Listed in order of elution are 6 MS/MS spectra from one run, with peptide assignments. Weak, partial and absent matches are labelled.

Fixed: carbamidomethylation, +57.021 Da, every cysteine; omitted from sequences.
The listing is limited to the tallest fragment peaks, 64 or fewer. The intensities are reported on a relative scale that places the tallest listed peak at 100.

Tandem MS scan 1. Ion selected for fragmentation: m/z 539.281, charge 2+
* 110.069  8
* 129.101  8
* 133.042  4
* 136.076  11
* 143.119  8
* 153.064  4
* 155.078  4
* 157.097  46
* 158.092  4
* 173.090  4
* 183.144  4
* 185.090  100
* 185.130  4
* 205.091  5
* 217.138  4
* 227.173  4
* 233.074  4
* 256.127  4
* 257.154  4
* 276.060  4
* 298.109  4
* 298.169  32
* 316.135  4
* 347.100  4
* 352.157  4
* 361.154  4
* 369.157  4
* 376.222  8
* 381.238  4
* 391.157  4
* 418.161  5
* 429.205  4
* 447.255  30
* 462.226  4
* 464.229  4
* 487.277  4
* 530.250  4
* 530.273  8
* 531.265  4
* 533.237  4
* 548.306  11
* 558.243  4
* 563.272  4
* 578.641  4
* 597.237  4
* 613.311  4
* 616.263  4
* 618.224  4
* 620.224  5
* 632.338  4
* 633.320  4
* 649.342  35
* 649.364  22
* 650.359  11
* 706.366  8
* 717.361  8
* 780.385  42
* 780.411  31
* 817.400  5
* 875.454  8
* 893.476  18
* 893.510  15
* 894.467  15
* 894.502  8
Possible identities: {"[Delta:H(2)C(2)]-SAIMTTATQK": 0.80, "none of these": 0.20}
Marked peaks:
185.090 → b2
157.097 → a2
780.385 → y7
649.342 → y6
298.169 → b3
447.255 → y4
893.476 → y8
894.467 → y8 isotope
548.306 → y5
129.101 → y1-H2O
376.222 → y3
530.273 → b5
875.454 → y8-H2O
155.078 → internal TA-H2O
173.090 → internal TA
185.130 → internal AI
257.154 → y2-H2O
429.205 → b4
531.265 → y5-NH3
613.311 → b6-H2O
632.338 → y6-NH3

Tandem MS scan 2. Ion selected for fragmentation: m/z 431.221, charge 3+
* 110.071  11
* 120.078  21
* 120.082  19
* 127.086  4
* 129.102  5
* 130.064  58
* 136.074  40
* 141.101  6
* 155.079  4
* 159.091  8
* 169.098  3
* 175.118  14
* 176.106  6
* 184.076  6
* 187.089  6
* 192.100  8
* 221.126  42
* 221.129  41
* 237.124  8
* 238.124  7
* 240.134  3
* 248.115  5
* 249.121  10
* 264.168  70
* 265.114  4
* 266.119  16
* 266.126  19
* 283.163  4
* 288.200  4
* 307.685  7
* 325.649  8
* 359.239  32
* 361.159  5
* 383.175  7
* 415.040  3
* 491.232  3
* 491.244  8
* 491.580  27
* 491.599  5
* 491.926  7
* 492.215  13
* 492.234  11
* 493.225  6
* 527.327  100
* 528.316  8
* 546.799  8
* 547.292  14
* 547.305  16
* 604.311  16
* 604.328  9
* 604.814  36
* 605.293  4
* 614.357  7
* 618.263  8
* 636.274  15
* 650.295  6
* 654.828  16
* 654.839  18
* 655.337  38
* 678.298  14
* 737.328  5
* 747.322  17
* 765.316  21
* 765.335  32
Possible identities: {"GAHPEWSPAAIR": 0.98}
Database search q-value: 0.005
Order not shown by the fragments: G1-H3, P4-E5, P8-A9
Marked peaks:
527.327 → y5
264.168 → y5++
359.239 → y3
765.335 → b7
266.126 → b3
747.322 → b7-H2O
175.118 → y1
678.298 → b6
492.215 → b5
110.071 → immonium H
159.091 → immonium W
383.175 → b7++
238.124 → a3
614.357 → y6
307.685 → y6++
650.295 → a6
493.225 → b5 isotope
248.115 → b3-H2O
737.328 → a7
288.200 → y2
240.134 → internal PAA

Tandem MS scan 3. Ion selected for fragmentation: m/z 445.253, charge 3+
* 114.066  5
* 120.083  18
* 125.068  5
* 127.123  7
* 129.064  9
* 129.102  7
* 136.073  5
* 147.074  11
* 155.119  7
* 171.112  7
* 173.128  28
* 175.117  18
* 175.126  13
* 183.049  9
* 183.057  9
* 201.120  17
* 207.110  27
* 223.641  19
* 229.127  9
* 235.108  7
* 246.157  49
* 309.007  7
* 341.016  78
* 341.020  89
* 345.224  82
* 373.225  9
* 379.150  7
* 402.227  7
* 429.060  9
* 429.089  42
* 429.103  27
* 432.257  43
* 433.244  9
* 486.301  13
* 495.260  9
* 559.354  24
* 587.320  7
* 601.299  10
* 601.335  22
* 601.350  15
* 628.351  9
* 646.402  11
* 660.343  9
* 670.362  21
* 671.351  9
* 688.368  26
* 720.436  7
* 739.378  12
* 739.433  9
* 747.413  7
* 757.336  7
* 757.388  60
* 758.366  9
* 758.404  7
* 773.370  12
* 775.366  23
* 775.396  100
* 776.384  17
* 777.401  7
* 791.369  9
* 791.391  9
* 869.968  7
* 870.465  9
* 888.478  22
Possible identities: {"[Delta:H(2)C(2)]-KAFIDSSITVAR": 0.60, "none of these": 0.40}
Marked peaks:
775.396 → b7
345.224 → y3
757.388 → b7-H2O
246.157 → y2
173.128 → internal SI-CO
688.368 → b6
559.354 → y5
888.478 → b8
601.335 → b5
670.362 → b6-H2O
223.641 → y4++
120.083 → immonium F
175.117 → y1
201.120 → internal SI
486.301 → b4
646.402 → y6
671.351 → b6-NH3
229.127 → y2-NH3
373.225 → b3
495.260 → b9++
758.366 → b7-NH3
870.465 → b8-H2O
127.123 → a1
155.119 → b1
171.112 → internal VA
747.413 → a7
758.404 → b7-H2O isotope

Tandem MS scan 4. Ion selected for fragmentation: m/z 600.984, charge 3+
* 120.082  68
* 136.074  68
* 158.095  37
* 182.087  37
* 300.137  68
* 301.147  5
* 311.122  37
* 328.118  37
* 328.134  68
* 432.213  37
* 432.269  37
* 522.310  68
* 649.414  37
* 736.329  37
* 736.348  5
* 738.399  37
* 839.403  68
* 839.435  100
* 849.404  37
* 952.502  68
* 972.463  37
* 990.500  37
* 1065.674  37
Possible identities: {"[Delta:H(2)C(2)]-DWVATHILPFYPSTK": 0.35, "none of these": 0.65}
Marked peaks:
839.435 → y7
120.082 → immonium F
136.074 → immonium Y
300.137 → a2
328.134 → b2
952.502 → y8
849.404 → b7
736.348 → b6

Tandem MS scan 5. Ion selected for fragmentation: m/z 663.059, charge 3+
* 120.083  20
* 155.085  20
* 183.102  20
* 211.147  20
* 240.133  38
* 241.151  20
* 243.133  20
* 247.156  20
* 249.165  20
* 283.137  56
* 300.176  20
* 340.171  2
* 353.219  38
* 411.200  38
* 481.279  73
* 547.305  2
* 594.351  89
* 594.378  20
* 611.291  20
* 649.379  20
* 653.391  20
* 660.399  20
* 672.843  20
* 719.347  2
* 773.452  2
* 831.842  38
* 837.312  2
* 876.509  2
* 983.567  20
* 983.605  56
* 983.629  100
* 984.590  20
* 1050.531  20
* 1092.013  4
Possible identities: {"[Delta:H(2)C(2)]-VNIQLPGQQPLLITEVAK": 0.90}
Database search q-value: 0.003
Order not shown by the fragments: V1-N2, P6-Q8, P10-L11, T14-K18
Marked peaks:
594.351 → b5
481.279 → b4
283.137 → internal PGQ
983.605 → y9
240.133 → b2
353.219 → b3
411.200 → internal PGQQ
660.399 → y6
547.305 → y5
773.452 → y7
876.509 → b8

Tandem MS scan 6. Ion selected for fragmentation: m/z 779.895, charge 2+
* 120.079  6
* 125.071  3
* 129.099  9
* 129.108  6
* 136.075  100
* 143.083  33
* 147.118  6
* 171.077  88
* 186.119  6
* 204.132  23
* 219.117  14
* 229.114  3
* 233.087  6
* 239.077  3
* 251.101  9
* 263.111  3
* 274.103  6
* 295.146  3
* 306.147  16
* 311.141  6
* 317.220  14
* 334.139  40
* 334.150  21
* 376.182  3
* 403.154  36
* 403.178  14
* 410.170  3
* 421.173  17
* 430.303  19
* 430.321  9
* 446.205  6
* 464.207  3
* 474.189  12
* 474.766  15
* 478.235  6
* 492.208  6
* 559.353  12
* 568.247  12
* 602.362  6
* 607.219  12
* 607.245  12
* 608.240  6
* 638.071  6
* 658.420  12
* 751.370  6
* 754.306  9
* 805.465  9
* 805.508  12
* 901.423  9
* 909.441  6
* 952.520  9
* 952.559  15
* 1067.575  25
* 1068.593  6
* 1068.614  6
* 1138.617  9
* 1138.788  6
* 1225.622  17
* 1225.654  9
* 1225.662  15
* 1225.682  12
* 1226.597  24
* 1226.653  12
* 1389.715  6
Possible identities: {"[Delta:H(2)C(2)]-SGYSADFFVELLGK": 0.90}
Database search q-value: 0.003
Order not shown by the fragments: S1-G2
Marked peaks:
136.075 → immonium Y
171.077 → b2
334.139 → b3
403.154 → b4-H2O
143.083 → a2
1067.575 → y9
204.132 → y2
430.303 → y4
421.173 → b4
306.147 → a3
952.559 → y8
317.220 → y3
474.189 → b5-H2O
559.353 → y5
607.245 → b6
658.420 → y6
754.306 → b7
129.099 → y1-H2O
251.101 → internal YS
805.465 → y7
1138.617 → y10
1225.654 → y11
492.208 → b5
120.079 → immonium F
147.118 → y1
274.103 → internal SAD
608.240 → b6 isotope
1068.593 → y9 isotope
295.146 → internal FF
376.182 → internal FVE
410.170 → internal DFF

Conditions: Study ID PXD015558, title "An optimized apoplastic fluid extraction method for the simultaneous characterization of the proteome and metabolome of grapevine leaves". The sample originates from Vitis vinifera. Conditions of this sample: material: leaf apoplastic fluid; extract: apoplastic proteins, methanol/ammonium acetate precipitated, in-gel trypsin digest. Proteolysis: trypsin. Recorded on TripleTOF 6600.